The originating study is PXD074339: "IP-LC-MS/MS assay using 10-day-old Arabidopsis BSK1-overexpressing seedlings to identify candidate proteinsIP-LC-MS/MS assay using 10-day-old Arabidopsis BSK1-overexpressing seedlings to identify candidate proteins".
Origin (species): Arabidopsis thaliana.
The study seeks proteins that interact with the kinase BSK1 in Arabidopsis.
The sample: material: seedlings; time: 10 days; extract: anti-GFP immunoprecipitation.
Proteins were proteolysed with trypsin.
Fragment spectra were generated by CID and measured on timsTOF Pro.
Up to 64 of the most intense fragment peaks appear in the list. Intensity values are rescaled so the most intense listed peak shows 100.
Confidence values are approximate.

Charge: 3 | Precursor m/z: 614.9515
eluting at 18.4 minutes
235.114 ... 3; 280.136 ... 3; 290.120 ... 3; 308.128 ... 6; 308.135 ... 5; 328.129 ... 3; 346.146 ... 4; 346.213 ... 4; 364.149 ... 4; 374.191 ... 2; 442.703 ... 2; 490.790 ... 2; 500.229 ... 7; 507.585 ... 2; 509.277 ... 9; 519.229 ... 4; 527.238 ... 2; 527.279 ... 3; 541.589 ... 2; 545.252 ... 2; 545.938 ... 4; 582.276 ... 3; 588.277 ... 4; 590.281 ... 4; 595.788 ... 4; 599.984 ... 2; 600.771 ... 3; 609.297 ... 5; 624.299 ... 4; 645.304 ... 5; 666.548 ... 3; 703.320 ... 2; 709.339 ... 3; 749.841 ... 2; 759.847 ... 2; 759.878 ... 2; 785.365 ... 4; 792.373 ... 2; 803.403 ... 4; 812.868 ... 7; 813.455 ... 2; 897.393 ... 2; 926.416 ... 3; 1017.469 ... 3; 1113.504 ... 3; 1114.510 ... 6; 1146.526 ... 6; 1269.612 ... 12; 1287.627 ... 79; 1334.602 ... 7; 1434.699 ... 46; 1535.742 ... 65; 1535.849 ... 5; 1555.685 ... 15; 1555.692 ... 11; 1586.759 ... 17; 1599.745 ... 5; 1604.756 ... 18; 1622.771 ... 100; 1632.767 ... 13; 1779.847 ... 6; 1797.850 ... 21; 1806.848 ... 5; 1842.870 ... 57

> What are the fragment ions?
y4	346.213
y5	509.277
y6	624.299
y9	897.393
y11++	595.788
y12	1287.627
y13	1434.699
y14	1535.742
y15	1622.771
b2	308.128
b11	1334.602
y8-H2O	792.373
y12-H2O	1269.612
y13-NH3++	709.339
y15-H2O	1604.756
b2-H2O	290.120
a2	280.136
precursor	1842.870

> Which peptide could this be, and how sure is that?
[Carbamidomethyl]-YSTFPHRSEGDYGAAK [probable]

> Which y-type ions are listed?
y4, y5, y6, y9, y11, y12, y13, y14 and y15.

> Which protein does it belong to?
Small ribosomal subunit protein uS5c (rps5, P93014), residues 215 to 230; the same sequence is also encoded elsewhere (other genes: 1).

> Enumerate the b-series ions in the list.
b2 and b11.